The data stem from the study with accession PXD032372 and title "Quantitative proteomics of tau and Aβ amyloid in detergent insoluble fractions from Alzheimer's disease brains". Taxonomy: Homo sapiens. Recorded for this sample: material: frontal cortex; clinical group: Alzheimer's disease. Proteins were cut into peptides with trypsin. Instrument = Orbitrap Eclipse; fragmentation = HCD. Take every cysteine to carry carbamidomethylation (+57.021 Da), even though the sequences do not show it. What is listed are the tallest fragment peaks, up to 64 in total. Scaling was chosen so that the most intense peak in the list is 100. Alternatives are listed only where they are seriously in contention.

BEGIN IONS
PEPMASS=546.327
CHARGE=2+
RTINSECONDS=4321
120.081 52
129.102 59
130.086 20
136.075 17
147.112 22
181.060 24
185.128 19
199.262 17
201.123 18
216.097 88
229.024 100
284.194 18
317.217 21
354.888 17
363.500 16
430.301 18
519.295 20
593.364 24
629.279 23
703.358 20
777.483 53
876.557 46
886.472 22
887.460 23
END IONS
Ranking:
1) SQVAIYLGIK 99%
Mods: none
Formula: C51H86N12O14
Monoisotopic mass: 1090.6386 Da
Share of listed intensity explained: 54%
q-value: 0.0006
Organism: Homo sapiens
Precursor neutral mass: 1090.639 Da
Interpreted peaks:
| m/z | ion |
|---|---|
| 147.112 | y1 |
| 317.217 | y3 |
| 430.301 | y4 |
| 593.364 | y5 |
| 777.483 | y7 |
| 876.557 | y8 |
| 216.097 | b2 |
| 129.102 | y1-H2O |
| 130.086 | y1-NH3 |
| 185.128 | int. AI |
| 284.194 | int. VAI |
| 136.075 | Y immonium |